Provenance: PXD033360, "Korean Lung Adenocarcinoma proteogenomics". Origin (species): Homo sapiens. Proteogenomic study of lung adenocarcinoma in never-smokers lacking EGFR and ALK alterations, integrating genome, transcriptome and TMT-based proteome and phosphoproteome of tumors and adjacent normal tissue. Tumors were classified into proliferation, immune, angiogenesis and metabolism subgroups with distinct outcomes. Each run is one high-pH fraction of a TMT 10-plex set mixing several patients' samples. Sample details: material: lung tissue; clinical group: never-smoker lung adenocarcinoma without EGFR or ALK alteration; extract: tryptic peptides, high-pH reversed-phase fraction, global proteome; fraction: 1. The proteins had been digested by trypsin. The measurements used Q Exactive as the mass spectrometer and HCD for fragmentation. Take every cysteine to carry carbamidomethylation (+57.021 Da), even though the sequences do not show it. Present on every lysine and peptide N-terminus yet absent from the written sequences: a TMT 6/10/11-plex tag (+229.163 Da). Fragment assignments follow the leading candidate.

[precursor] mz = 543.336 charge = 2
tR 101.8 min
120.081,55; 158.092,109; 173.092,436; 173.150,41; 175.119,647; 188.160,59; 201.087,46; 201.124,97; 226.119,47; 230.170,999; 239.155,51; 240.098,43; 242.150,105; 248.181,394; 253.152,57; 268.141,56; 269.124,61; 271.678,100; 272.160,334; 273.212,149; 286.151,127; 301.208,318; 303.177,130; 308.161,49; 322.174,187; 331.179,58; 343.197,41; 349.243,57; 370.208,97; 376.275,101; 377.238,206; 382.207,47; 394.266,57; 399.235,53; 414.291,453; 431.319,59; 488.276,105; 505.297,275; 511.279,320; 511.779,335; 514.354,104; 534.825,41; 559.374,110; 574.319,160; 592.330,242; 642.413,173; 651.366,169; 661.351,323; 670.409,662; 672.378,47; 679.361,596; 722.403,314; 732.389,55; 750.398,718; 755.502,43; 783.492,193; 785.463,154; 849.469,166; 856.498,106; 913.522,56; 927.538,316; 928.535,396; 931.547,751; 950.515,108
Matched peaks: y1 175.119 | y2 303.177 | y5 672.378 | y6 785.463 | b1 301.208 | b2 414.291 | b4 670.409 | b5 783.492 | y1-NH3 158.092 | y2-NH3 286.151 | y3-NH3 399.235 | a1 273.212 | a3 514.354 | a4 642.413 | a5 755.502 | precursor-NH3^2 534.825 | LQQ internal 370.208 | tag ion 230.170
Likeliest peptide: ALQQLQR
Probability correct: 95%
Formula: C44[13C]4H85N14[15N]O13
Monoisotopic mass: 1084.6556 Da
Bond coverage: 5 of 6
Source protein: Glutathione peroxidase 7 (GPX7, Q96SL4)
Position in protein: 66-72
Taxon: Homo sapiens
Precursor neutral mass: 1084.657 Da
Order not shown by the fragments: none